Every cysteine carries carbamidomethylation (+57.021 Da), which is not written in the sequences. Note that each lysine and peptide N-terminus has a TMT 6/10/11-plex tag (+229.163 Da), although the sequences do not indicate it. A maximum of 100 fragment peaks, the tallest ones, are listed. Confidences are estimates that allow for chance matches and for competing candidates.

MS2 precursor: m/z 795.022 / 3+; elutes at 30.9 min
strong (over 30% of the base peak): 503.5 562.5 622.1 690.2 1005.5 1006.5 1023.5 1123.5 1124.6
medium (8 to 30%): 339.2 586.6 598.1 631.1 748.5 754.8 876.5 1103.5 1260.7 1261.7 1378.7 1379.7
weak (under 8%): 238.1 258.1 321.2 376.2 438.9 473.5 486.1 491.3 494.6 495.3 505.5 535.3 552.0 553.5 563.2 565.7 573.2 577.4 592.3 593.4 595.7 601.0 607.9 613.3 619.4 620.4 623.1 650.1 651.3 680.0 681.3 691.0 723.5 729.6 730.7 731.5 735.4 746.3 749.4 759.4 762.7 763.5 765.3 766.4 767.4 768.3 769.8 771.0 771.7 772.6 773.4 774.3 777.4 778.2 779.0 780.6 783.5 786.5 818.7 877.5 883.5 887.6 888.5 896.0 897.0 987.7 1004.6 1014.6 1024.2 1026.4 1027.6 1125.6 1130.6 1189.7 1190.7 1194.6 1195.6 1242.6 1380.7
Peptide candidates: {"SSSQEQEPSAPPEAHGPVCC": "99%"}
Formula: C94[13C]4H152N27[15N]O37S2
Monoisotopic mass: 2382.0419 Da
Explained intensity: 66%
Backbone bonds with an ion: 8 of 19
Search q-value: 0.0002
Taxon: Homo sapiens
Peak labels: 321.2: y2-18 | 339.2: y2 | 503.5: b7^2 | 562.5: y10^2 | 592.3: y5 | 593.4: y5+i | 598.1: y11^2 | 619.4: b4 | 620.4: b4+i | 622.1: b10-18^2 | 631.1: b10^2 | 690.2: y13^2 | 748.5: b5 | 749.4: b5+i | 783.5: b13-18^2 | 876.5: b6 | 877.5: b6+i | 1005.5: b7 | 1006.5: b7+i | 1023.5: b18^2 | 1123.5: y10 | 1189.7: b9 | 1190.7: b9+i | 1194.6: y11 | 1260.7: b10 | 1378.7: y13

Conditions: Source species: Homo sapiens. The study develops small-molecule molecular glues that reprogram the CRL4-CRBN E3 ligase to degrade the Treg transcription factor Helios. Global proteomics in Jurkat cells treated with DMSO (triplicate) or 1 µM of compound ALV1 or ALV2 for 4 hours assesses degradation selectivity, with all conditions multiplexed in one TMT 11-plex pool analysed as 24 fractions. Conditions of this sample: run type: fraction series; strain: Jurkat; material: cells; health: T-cell acute lymphoblastic leukemia cell line; time: 4 hours; tmt channels: vehicle (DMSO) x3, ALV1 1 µM, ALV2 1 µM; fraction: 21. Proteolytic enzyme: trypsin. Data were collected with CID fragmentation on Orbitrap Fusion Lumos. Fragment masses are of low resolution, good to about 0.5 m/z.